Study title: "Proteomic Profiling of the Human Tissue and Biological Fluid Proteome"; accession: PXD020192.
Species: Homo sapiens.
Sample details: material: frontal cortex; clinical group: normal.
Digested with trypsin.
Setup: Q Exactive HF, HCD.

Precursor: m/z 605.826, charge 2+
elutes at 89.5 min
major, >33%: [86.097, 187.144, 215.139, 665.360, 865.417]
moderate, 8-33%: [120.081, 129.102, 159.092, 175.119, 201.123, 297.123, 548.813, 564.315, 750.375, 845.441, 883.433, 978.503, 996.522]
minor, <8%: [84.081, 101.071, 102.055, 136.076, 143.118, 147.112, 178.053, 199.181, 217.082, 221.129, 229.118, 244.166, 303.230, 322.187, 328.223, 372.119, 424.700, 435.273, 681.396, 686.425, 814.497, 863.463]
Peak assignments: 175.12 -> y1, 322.19 -> y2, 435.27 -> y3, 564.32 -> y4, 665.36 -> y5, 883.43 -> y6, 996.52 -> y7, 215.14 -> b2, 328.22 -> b3, 865.42 -> y6-H2O, 978.50 -> y7-H2O, 187.14 -> a2, 86.10 -> immonium L/I, 102.06 -> immonium E, 120.08 -> immonium F, 159.09 -> immonium W
Assignment: TLLW[Dioxidation]TELFR (probable)
Modified residues: dioxidation on W4
Formula: C57H87N13O16
Calculated monoisotopic mass: 1209.6394 Da
Share of listed intensity explained: 73%
Backbone bonds with an ion: 7 of 8
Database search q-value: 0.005
Protein match: NADH dehydrogenase [ubiquinone] iron-sulfur protein 8, mitochondrial (NDUFS8, O00217)
Organism: Homo sapiens
Stretches of unproven order: T1-L2